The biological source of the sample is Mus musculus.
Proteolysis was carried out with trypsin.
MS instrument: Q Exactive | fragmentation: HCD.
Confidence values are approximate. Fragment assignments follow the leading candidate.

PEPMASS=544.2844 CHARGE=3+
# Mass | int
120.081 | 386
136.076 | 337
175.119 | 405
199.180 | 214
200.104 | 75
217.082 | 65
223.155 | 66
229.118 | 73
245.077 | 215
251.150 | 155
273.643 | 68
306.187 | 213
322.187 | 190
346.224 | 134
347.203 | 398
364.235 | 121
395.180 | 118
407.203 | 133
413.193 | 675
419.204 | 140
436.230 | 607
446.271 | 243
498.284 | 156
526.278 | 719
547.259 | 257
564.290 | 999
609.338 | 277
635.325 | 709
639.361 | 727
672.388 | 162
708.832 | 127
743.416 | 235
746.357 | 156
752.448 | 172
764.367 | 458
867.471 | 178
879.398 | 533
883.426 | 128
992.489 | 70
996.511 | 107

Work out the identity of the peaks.
175.119 = y1; 322.187 = y2; 436.230 = y3; 564.290 = y4; 635.325 = y5; 764.367 = y6; 879.398 = y7; 992.489 = y8; 413.193 = b3; 526.278 = b4; 639.361 = b5; 752.448 = b6; 867.471 = b7; 996.511 = b8; 419.204 = y3-NH3; 547.259 = y4-NH3; 746.357 = y6-H2O; 395.180 = b3-H2O; 498.284 = a4; 200.104 = internal AQ; 217.082 = internal DE-CO; 223.155 = internal HI-CO; 229.118 = internal ID; 245.077 = internal DE; 251.150 = internal HI; 364.235 = internal HII; 120.081 = F immonium

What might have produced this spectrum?
1) FQHIIIDEAQNFR	near certain

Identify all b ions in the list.
b3, b4, b5, b6, b7 and b8.

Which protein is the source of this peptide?
Schlafen family member 9 (Slfn9, B1ARD6), residues 664 to 676; the same sequence is also encoded elsewhere (other genes: 2).

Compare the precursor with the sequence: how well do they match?
The calculated m/z equals 544.2827; accordingly, the error equals +3.1 ppm.

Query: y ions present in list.
y1, y2, y3, y4, y5, y6, y7 and y8.